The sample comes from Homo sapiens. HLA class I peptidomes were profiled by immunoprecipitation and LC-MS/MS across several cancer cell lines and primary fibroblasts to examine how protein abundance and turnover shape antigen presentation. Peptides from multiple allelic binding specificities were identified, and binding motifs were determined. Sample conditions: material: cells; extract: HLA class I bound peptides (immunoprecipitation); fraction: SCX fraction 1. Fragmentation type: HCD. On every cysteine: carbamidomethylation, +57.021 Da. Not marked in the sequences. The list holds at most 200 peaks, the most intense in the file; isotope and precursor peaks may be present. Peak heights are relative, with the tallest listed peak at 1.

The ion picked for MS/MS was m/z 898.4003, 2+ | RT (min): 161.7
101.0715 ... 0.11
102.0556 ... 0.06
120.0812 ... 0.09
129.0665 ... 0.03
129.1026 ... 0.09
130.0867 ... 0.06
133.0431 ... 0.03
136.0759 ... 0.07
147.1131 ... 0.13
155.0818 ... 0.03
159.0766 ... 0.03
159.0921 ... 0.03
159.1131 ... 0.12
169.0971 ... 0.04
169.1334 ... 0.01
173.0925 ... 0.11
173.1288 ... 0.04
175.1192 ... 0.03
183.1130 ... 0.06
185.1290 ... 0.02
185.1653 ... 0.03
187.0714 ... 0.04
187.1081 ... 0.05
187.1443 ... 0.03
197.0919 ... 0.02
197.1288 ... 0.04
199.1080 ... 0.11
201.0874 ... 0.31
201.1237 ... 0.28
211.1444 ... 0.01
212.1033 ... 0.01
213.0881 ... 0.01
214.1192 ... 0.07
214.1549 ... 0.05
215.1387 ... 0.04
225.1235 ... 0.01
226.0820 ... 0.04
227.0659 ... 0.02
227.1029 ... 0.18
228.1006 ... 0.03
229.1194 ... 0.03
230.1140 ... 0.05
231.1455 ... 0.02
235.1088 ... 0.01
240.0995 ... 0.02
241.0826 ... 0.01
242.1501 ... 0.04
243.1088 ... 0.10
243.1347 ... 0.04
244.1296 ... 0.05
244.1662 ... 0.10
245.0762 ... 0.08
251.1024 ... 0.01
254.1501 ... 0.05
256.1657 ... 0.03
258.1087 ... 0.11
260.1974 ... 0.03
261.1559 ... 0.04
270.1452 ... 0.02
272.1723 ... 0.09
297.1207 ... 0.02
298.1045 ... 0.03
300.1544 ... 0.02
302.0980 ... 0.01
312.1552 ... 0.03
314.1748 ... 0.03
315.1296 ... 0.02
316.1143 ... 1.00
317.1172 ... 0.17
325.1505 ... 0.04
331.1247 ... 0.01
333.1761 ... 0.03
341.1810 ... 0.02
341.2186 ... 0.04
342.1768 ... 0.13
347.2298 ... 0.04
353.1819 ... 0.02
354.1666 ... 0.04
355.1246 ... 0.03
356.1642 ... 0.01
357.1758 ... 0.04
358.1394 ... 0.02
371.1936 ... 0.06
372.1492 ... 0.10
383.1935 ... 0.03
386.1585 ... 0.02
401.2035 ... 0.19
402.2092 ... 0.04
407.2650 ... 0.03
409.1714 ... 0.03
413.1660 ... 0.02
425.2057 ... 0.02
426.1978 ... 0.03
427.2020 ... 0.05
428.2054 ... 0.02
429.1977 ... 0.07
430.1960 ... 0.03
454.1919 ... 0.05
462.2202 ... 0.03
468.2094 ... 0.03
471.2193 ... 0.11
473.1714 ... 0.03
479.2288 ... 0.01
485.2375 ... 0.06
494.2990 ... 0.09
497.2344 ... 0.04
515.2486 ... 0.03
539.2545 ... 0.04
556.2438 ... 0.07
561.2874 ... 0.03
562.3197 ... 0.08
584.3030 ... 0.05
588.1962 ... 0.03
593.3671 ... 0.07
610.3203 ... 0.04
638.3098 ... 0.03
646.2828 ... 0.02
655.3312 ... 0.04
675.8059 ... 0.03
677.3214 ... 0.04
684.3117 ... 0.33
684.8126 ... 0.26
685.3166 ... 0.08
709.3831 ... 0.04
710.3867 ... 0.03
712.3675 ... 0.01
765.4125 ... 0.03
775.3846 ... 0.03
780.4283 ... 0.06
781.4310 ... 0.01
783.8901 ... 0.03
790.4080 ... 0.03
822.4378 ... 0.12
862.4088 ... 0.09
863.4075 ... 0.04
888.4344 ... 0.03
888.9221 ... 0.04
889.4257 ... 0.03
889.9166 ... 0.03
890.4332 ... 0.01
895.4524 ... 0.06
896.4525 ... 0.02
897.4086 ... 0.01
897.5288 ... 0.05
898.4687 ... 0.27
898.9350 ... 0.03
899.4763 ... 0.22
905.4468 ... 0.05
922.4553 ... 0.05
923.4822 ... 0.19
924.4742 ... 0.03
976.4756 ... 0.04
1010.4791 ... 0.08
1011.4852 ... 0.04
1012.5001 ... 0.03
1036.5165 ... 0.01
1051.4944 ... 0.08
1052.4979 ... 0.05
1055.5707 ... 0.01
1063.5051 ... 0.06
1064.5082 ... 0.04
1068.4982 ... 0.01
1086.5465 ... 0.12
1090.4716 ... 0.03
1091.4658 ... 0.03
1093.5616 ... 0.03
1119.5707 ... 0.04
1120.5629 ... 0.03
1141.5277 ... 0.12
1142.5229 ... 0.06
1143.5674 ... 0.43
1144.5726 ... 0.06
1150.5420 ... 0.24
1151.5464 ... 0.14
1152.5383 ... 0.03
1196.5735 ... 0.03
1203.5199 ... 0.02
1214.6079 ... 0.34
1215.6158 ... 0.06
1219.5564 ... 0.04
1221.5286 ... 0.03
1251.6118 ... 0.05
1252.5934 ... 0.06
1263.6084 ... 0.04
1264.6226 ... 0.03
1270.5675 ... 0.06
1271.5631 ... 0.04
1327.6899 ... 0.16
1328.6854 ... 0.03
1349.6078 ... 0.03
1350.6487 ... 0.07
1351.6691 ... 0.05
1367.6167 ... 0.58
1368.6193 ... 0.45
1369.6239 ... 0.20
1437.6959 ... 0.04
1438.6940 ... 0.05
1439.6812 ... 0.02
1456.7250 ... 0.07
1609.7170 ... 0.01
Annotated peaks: 147.1131 = y1, 347.2298 = y3, 562.3197 = y5, 709.3831 = y6, 780.4283 = y7, 895.4524 = y8, 1010.4791 = y9, 1141.5277 = y10, 1270.5675 = y11, 1367.6167 = y12, 684.3117 = y12(2+), 201.0874 = b2, 316.1143 = b3, 429.1977 = b4, 129.1026 = y1-H2O, 130.0867 = y1-NH3, 497.2344 = y9-NH3(2+), 1349.6078 = y12-H2O, 298.1045 = b3-H2O, 173.0925 = a2, 401.2035 = a4, 302.0980 = internal DDA, 473.1714 = internal PQ[Deamidated]MD, 588.1962 = internal PQ[Deamidated]MDD, 101.0715 = imm. Q, 102.0556 = imm. E, 120.0812 = imm. F, 317.1172 = b3 isotope, 402.2092 = a4 isotope, 684.8126 = y12(2+) isotope, 685.3166 = y12(2+) 2nd isotope, 710.3867 = y6 isotope, 781.4310 = y7 isotope, 896.4525 = y8 isotope, 1011.4852 = y9 isotope, 1142.5229 = y10 isotope, 1271.5631 = y11 isotope, 1368.6193 = y12 isotope, 1369.6239 = y12 2nd isotope
Possible identities:
- AEDIPQ[Deamidated]MDDAFSQTVK, 99%
Modifications: deamidation on Q6; Formula: C76H118N18O30S; Theoretical neutral mass: 1794.7982 Da; Precursor error: -6.8 ppm; Matched intensity: 38%; Measured neutral mass: 1794.786 Da